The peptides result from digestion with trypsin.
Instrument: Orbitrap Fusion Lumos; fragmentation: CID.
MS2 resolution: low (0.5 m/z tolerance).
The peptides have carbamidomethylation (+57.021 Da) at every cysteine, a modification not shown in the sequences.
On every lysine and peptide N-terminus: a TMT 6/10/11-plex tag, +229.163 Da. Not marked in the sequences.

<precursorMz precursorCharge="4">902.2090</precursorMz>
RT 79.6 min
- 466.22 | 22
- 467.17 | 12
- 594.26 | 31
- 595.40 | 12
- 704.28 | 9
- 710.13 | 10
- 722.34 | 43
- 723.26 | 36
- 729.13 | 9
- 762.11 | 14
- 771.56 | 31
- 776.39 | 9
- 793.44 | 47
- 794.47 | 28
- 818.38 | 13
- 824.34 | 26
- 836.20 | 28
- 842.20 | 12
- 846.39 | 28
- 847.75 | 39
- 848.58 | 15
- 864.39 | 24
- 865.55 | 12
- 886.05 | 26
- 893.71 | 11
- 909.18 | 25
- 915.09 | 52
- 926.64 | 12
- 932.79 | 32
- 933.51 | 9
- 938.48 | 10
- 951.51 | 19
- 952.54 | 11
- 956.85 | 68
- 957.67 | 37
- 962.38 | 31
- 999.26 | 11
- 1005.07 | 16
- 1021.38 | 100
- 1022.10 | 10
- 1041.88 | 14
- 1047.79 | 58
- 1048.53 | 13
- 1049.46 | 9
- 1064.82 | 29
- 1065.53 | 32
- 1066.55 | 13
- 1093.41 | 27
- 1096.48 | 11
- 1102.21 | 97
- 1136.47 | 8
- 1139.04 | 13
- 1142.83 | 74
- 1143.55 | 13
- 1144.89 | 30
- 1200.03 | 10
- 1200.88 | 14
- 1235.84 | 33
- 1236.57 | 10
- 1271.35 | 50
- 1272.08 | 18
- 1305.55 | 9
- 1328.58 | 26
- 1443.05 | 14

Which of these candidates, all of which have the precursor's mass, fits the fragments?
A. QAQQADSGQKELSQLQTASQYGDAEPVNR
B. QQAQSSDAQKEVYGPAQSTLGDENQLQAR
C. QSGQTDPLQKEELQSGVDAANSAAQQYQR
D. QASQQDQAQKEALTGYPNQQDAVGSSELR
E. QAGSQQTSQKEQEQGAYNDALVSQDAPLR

C

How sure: almost certain
Assignments: b(14)++ 1021.38, b(17)++ 1142.83, b(20)++ 1271.35, y(6) 793.44, y(5) 722.34, y(16)++ 847.75, b(19)++ 1235.84, y(9) 1065.53, y(4) 594.26, b(10)++ 771.56, b(15)++ 1064.82, y(6) isotope 794.47, b(6) 846.39, b(11)++ 836.20, y(7) 864.39, y(3) 466.22, y(8) 951.51, b(24)++ 1443.05, y(9) isotope 1066.55, a(6) 818.38, y(7) isotope 865.55, y(4) isotope 595.40, y(8) isotope 952.54, b(18)++ 1200.03, y(12)-NH3 1305.55, y(6)-NH3 776.39, y(10) 1136.47